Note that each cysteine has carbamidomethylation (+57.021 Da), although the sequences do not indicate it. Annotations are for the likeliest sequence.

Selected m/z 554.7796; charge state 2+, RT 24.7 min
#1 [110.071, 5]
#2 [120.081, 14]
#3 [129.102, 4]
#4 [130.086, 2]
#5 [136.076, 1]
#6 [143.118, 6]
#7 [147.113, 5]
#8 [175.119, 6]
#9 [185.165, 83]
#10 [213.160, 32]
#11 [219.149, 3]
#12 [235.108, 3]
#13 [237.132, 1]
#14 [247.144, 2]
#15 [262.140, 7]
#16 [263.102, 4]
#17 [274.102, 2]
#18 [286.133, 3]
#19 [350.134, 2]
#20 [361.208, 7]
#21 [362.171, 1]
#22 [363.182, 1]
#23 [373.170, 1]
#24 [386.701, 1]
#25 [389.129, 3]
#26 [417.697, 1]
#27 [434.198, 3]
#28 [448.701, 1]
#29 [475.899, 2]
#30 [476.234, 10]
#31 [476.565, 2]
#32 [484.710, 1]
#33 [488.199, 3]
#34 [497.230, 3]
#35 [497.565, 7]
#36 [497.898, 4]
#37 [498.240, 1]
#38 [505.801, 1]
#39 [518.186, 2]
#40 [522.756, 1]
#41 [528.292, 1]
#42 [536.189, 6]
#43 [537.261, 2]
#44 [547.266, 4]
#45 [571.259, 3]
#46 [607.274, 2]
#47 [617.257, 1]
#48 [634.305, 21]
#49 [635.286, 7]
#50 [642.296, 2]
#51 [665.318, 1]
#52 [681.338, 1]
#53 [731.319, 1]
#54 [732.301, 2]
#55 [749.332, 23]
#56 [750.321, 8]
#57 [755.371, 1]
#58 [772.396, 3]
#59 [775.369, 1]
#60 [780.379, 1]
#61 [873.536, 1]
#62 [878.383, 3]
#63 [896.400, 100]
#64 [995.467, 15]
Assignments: 147.113 y1 +K, 262.140 y2 +D, 361.208 y3 +V, 476.234 y4 +D, 634.305 y6 +SA, 749.332 y7 +D, 896.400 y8 +F, 448.701 y8^2, 995.467 y9 +V, 498.240 y9^2, 213.160 b2 +IV, 129.102 y1-H2O, 130.086 y1-NH3, 731.319 y7-H2O, 732.301 y7-NH3, 878.383 y8-H2O, 185.165 a2, 219.149 int VF-CO, 235.108 int FD-CO, 247.144 int VF, 263.102 int FD, 274.102 int DSA, 350.134 int FDS, 362.171 int VFD, 373.170 int SADV, 389.129 int DSAD, 120.081 Imm-F
ID: IVFDSADVDK
Est. probability: 99%
Theoretical neutral mass: 1107.5448 Da; Precursor error: -0.1 ppm; Precursor neutral mass: 1107.545 Da; Order not fixed by the main ion series: S5-A6

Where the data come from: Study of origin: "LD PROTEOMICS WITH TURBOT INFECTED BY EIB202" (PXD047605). Material from Scophthalmus maximus was analysed. Conditions of this sample: material: liver lipid droplets; time: 48 hours post-injection; treatment: PBS injection (control). Digestion: trypsin. Mass spectrometer Q Exactive HF, fragmentation HCD.